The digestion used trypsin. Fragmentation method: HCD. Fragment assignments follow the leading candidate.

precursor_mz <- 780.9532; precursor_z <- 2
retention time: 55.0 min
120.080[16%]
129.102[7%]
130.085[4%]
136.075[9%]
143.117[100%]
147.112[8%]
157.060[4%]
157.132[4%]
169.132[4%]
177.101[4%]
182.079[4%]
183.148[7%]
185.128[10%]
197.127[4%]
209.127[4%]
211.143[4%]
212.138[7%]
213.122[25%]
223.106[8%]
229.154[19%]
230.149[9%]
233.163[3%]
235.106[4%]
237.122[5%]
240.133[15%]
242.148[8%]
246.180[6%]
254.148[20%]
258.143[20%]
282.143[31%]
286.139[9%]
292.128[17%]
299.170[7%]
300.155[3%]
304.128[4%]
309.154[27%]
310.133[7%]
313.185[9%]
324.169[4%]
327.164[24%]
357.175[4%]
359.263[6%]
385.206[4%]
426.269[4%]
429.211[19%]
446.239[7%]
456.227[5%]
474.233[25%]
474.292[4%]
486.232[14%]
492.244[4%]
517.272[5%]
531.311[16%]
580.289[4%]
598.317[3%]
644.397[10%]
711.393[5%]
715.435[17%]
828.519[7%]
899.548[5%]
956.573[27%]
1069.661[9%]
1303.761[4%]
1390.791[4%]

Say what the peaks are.
147.112 is y1 +K | 246.180 is y2 +V | 359.263 is y3 +L | 474.292 is y4 +D | 531.311 is y5 +G | 644.397 is y6 +I | 715.435 is y7 +A | 828.519 is y8 +I | 899.548 is y9 +A | 956.573 is y10 +G | 1069.661 is y11 +I | 1303.761 is y13 +SF | 1390.791 is y14 +S | 258.143 is b2 +[+57.0215]-LS | 492.244 is b4 +SF | 129.102 is y1-H2O | 130.085 is y1-NH3 | 229.154 is y2-NH3 | 240.133 is b2-H2O | 327.164 is b3-H2O | 474.233 is b4-H2O | 143.117 is a1 | 230.149 is a2 | 157.132 is int AI-CO | 185.128 is int AI | 235.106 is int SF | 242.148 is int IGA | 286.139 is int IGD | 313.185 is int GAIA | 357.175 is int AIGD | 385.206 is int GDLV | 120.080 is immonium F

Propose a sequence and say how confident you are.
[+57.0215]-LSSFIGAIAIGDLVK, 0.85

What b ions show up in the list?
b2 and b4.

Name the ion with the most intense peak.
m/z 143.117 is identified as a1, representing the first residue (L), charge 1+, minus CO.

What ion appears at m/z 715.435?
m/z 715.435 is y7: the last 7 residues (AIGDLVK), charge 1+.